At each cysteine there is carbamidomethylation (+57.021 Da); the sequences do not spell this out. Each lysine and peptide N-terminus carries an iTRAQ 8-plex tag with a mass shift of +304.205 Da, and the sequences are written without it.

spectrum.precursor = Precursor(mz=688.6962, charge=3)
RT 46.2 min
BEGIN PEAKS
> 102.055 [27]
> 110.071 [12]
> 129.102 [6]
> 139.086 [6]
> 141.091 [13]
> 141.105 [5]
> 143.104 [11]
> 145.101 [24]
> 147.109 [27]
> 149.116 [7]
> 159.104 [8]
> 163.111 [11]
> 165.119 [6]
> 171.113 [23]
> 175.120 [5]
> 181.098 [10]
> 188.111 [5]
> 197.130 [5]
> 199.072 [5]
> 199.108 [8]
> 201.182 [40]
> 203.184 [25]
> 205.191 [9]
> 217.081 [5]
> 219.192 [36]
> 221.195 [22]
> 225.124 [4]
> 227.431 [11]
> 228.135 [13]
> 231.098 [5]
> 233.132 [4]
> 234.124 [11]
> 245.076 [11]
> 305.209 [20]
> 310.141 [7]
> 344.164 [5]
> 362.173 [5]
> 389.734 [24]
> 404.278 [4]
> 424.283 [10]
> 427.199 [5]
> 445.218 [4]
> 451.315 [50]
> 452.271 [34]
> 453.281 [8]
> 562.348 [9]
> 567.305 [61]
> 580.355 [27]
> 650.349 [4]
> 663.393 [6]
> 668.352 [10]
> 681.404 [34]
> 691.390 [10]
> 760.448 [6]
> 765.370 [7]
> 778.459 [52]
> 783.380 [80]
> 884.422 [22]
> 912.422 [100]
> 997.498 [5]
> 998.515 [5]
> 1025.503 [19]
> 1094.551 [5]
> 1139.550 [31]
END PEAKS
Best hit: FDTDELNFPTEK
Confidence in the match: 99%
Modified residues: only the fixed ones; Elemental formula: C79[13C]14H142N20[15N]2O30; Precursor error: -0.2 ppm; Matched intensity: 62%; Observed mass: 2063.067 Da
Peak identities: y1 = 451.32; y2 = 580.36; y3 = 681.40; y4 = 778.46; y4^2 = 389.73; b2 = 567.31; b3 = 668.35; b4 = 783.38; b5 = 912.42; b6 = 1025.50; b7 = 1139.55; y2-H2O = 562.35; y3-H2O = 663.39; y4-H2O = 760.45; b4-H2O = 765.37; a1 = 424.28; a5 = 884.42; internal-PT-CO = 171.11; internal-PT-H2O = 181.10; internal-DT-H2O = 199.07; internal-PT = 199.11; internal-DT = 217.08; internal-LN = 228.14; internal-TE = 231.10; internal-DE = 245.08; imm. E = 102.06; tag ion = 305.21

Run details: Sampled organism(s): Capra hircus. Sample details: strain: Anhui white goat; material: ovary; itraq mix: prepubertal and pubertal ovaries. The digesting enzyme was trypsin. Note that the instrument was Q Exactive HF.